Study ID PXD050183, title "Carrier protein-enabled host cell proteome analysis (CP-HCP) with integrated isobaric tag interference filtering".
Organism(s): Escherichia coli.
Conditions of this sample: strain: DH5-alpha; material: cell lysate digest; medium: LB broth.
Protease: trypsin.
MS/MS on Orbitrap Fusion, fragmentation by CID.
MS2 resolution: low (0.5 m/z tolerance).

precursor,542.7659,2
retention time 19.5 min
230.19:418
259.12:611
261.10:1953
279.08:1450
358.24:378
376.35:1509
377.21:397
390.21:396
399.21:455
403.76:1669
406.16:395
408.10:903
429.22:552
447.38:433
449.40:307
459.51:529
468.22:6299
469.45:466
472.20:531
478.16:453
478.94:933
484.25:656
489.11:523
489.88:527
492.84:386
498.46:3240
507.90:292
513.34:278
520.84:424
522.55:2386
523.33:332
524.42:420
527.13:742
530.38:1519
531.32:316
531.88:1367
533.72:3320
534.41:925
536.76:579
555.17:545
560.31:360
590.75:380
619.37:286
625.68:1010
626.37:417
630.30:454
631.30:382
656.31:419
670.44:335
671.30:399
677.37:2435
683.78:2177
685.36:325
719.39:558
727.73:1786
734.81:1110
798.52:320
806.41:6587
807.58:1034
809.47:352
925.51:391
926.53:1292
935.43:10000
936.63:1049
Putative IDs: {"(tmt)-QATFEEM": "confident"}
PTMs: a TMT 6/10/11-plex tag on the N-terminus
Matched intensity: 44%
Backbone bonds with an ion: 6 of 6
Taxon: Escherichia coli
Measured neutral mass: 1083.517 Da
Residues the ladder does not order: none
Peak identities: 279.08 y2 +EM, 408.10 y3 +E, 555.17 y4 +F, 656.31 y5 +T, 358.24 b1 +(tmt)-Q, 429.22 b2 +A, 530.38 b3 +T, 677.37 b4 +F, 806.41 b5 +E, 935.43 b6 +E, 261.10 y2-H2O, 390.21 y3-H2O, 513.34 b3-NH3, 533.72 prec-H2O++, 531.32 b3 isotope, 807.58 b5 isotope